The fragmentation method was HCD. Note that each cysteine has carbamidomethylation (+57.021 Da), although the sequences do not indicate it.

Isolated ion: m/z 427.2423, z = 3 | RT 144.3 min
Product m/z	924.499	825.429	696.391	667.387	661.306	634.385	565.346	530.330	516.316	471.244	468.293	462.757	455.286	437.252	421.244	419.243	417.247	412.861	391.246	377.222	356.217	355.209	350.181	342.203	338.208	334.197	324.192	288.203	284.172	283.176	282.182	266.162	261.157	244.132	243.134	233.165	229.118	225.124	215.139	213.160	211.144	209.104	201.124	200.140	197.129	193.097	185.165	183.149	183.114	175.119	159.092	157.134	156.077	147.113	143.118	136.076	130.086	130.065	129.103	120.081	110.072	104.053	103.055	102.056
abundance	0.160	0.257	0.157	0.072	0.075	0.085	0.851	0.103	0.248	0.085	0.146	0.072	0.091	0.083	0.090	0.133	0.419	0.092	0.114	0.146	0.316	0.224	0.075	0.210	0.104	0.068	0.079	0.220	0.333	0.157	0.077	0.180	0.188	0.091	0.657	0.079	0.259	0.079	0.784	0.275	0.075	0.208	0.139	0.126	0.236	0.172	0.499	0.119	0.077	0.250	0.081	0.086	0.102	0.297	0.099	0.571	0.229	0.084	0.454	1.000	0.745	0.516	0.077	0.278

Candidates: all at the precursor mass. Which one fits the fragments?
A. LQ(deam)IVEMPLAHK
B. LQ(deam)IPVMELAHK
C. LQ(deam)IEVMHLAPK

A. Ion matches (b and y): 13 for A, 8 for B and 8 for C.

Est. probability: 99%
Ion assignments:
565.346	y5
215.139	a2
110.072	Imm-H
243.134	b2
104.053	Imm-M
185.165	IV-CO internal
129.103	y1-H2O
284.172	y2
356.217	b3
147.113	y1
102.056	Imm-E
213.160	IV internal
229.118	VE internal
825.429	y7
130.086	y1-NH3
355.209	y3
342.203	Q(deam)IV internal
209.104	AH internal
266.162	y2-H2O
924.499	y8
696.391	y6
283.176	y5²⁺
468.293	y4
201.124	VE-CO internal
419.243	PLAH internal
183.149	PL-CO internal
338.208	b3-H2O
455.286	b4
471.244	Q(deam)IVE internal
225.124	b2-H2O
282.182	PLA internal
211.144	PL internal
462.757	y8²⁺